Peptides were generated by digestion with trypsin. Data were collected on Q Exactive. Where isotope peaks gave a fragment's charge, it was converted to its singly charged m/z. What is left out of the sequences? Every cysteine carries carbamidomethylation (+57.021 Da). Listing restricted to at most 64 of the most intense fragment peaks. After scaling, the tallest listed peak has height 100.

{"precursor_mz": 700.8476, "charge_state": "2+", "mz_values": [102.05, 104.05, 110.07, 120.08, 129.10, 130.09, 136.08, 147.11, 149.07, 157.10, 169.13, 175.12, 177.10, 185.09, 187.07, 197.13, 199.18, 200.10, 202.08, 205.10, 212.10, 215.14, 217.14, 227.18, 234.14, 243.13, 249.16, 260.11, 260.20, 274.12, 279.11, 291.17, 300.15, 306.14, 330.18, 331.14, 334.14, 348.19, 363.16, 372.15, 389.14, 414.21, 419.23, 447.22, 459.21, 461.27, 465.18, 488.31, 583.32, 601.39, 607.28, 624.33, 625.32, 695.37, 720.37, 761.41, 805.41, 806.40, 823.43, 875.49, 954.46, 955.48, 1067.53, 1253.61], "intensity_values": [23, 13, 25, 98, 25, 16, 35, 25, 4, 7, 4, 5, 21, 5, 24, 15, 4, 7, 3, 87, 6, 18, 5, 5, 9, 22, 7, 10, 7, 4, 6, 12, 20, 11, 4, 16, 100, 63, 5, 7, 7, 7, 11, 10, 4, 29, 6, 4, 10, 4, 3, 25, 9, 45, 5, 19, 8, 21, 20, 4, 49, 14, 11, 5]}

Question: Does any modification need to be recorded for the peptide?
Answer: No, nothing to report.

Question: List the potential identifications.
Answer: FGEIMQAYIGGSK
Est. probability: 0.99

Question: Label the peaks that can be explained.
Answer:
  102.05 imm. E
  104.05 imm. M
  120.08 imm. F
  129.10 y1-H2O
  130.09 y1-NH3
  136.08 imm. Y
  147.11 y1
  177.10 a2
  187.07 int GE
  200.10 int QA
  202.08 int GGS
  205.10 b2
  215.14 int EI-CO
  234.14 y2
  243.13 int EI
  260.11 int MQ
  291.17 y3
  300.15 int GEI
  306.14 a3
  330.18 y4-H2O
  331.14 int MQA
  334.14 b3
  348.19 y4
  363.16 int QAY
  419.23 a4
  447.22 b4
  461.27 y5
  624.33 y6
  695.37 y7
  805.41 y8-H2O
  806.40 y8-NH3
  823.43 y8
  954.46 y9
  1253.61 y12

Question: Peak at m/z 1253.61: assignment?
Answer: The annotation at m/z 1253.61 is y12, which stands for the last 12 residues (GEIMQAYIGGSK), charge 1+.

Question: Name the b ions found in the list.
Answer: b2, b3 and b4.

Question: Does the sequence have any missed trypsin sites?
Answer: None present.

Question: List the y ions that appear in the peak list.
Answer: y1, y2, y3, y4, y5, y6, y7, y8, y9 and y12.